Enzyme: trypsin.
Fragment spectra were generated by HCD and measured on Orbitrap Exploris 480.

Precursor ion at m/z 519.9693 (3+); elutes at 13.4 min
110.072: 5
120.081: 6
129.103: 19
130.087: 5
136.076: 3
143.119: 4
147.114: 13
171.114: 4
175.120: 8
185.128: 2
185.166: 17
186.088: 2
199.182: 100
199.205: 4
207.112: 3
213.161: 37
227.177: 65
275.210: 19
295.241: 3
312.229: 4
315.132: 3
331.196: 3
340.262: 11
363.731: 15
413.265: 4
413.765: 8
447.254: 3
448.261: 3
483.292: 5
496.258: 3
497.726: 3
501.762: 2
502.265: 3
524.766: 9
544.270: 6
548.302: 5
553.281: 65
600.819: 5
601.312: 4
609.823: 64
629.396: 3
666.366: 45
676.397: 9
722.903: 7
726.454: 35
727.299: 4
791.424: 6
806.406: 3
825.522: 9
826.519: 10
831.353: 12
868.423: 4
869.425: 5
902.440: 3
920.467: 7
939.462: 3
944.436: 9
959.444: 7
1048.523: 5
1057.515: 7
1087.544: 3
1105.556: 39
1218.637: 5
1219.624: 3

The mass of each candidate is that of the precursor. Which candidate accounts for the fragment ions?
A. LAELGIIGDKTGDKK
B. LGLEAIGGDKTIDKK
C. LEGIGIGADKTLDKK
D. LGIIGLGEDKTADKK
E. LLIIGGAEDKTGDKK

(E)
Matched b and y ions: 8 for A, 4 for B, 3 for C, 5 for D and 18 for E.

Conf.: high, 99%
Fragment annotation:
  129.103 y1-H2O
  130.087 y1-NH3
  143.119 IG-CO internal
  147.114 y1
  171.114 IG internal
  186.088 GGA internal
  199.182 a2
  227.177 b2
  275.210 y2
  315.132 GGAE internal
  340.262 b3
  447.254 y4
  496.258 y9²⁺
  524.766 y10²⁺
  544.270 y11-H2O²⁺
  548.302 y5
  553.281 y11²⁺
  600.819 y12-H2O²⁺
  601.312 y12-NH3²⁺
  609.823 y12²⁺
  666.366 y13²⁺
  676.397 y6
  722.903 y14²⁺
  791.424 y7
  902.440 y8-H2O
  920.467 y8
  1048.523 y10
  1087.544 y11-H2O
  1105.556 y11
  1218.637 y12
Likely interfering peptide: LVVPGKLSPK/2 at m/z 519.34, with b2 213.161, b3 312.229, y3 331.196, y6 629.396, y7 726.454, y8 825.522